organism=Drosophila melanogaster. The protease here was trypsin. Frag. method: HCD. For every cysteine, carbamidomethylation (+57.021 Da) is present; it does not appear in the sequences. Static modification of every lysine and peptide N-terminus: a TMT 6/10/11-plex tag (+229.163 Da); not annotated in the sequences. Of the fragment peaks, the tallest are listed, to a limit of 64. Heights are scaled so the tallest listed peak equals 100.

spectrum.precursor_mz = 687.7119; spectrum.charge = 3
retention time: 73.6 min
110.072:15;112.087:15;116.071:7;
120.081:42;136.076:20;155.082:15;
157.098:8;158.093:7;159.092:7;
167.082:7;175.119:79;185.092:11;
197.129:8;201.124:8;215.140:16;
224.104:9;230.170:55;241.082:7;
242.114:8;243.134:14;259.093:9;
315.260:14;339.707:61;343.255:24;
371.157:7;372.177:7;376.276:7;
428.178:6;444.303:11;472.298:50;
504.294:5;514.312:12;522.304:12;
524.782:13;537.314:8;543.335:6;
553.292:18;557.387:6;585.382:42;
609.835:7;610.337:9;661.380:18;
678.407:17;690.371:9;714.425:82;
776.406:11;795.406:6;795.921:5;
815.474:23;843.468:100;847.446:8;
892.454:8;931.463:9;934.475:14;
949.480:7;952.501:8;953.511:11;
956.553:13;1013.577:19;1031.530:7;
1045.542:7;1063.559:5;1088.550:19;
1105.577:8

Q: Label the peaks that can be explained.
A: y1 (175.119); y3 (444.303); y5 (678.407); y5^2 (339.707); y9^2 (524.782); y10 (1105.577); y10^2 (553.292); y11^2 (609.835); b1 (343.255); b2 (472.298); b3 (585.382); b4 (714.425); b5 (843.468); b6 (956.553); b7 (1013.577); y1-NH3 (158.093); y4-NH3 (514.312); y5-NH3 (661.380); y6-NH3 (776.406); y7-NH3 (847.446); y8-NH3 (934.475); y9-NH3 (1031.530); y10-NH3 (1088.550); a1 (315.260); a3 (557.387); a5 (815.474); internal GP (155.082); internal PS-CO (157.098); internal PS-H2O (167.082); internal PS (185.092); internal SI (201.124); internal EL-CO (215.140); internal GPS-H2O (224.104); internal EE-H2O (241.082); internal GPS (242.114); internal EL (243.134); internal EE (259.093); internal PSAD (371.157); internal ELE (372.177); internal FSIR (504.294); imm R-NH3 (112.087); imm F (120.081); whole tag (230.170); y11^2 13C (610.337)

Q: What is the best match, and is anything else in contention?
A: IELEEIGPSADFSIRR, 99%